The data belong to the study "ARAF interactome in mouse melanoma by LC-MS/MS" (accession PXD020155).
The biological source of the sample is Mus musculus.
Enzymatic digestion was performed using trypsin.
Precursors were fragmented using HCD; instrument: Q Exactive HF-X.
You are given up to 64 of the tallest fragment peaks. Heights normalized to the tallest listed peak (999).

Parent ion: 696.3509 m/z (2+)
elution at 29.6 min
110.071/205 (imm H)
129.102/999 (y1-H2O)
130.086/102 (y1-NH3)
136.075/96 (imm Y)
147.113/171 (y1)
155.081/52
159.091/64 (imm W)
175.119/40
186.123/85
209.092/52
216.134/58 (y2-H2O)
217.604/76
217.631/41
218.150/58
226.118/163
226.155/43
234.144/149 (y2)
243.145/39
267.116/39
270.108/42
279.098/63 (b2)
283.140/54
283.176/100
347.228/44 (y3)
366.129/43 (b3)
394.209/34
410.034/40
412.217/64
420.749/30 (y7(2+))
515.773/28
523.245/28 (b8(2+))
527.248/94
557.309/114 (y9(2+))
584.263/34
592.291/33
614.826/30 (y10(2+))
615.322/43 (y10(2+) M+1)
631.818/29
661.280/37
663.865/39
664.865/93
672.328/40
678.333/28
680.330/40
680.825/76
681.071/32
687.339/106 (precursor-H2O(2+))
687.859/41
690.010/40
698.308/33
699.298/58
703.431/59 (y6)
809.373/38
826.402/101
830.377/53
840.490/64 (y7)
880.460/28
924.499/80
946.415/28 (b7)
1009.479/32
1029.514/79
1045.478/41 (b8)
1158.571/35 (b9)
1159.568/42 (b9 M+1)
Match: YDSWHKEVLSK
Confidence: 99%
Mods: none
Chemical formula: C64H94N16O19
Calculated monoisotopic mass: 1390.6881 Da
Explained intensity: 54%
Backbone bonds with an ion: 9 of 10
From protein: Cytoplasmic dynein 1 heavy chain 1 (Dync1h1, Q9JHU4)
Position in protein: 1118-1128
Protein's organism: Mus musculus
Observed mass: 1390.687 Da
Residues the ladder does not order: K6-E7